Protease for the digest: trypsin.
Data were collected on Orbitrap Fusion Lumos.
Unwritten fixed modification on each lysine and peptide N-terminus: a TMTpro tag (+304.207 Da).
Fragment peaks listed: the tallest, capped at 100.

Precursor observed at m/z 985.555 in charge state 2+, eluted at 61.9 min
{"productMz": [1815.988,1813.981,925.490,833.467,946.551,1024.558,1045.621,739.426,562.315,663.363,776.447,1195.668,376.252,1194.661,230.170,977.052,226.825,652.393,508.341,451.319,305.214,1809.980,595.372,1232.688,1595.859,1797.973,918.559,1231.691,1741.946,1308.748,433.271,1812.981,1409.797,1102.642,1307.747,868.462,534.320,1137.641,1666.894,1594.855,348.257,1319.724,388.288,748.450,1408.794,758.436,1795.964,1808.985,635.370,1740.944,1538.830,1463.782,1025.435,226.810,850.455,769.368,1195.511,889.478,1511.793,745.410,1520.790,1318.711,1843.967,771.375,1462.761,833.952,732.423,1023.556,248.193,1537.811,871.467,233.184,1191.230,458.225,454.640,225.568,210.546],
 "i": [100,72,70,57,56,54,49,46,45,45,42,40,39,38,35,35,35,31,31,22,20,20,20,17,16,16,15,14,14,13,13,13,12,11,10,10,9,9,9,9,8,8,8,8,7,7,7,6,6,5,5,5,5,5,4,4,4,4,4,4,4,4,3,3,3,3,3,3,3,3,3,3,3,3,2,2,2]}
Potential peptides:
1. AGETLGIVGESGSGK: 65%
2. AGETLGLVGESGSGK: 35%
Observed mass: 1969.095 Da
Annotation for the leading candidate:
cleaved tag: 305.21
a1: 348.26
b1: 376.25
b2: 433.27
y1: 451.32
y2: 508.34
a3: 534.32
b3: 562.32
y3: 595.37
y4-NH3: 635.37
y4: 652.39
b4: 663.36
y5: 739.43
a5: 748.45
b5-H2O: 758.44
b5: 776.45
b6: 833.47
y6-H2O: 850.46
y6: 868.46
a7: 918.56
y7: 925.49
b7: 946.55
y8: 1024.56
b8: 1045.62
b9: 1102.64
y9: 1137.64
y10: 1194.66
y10 isotope: 1195.67
b10: 1231.69
b10 isotope: 1232.69
y11: 1307.75
y11 isotope: 1308.75
b11: 1318.71
y12: 1408.79
y12 isotope: 1409.80
b13: 1462.76
y14: 1594.86
y14 isotope: 1595.86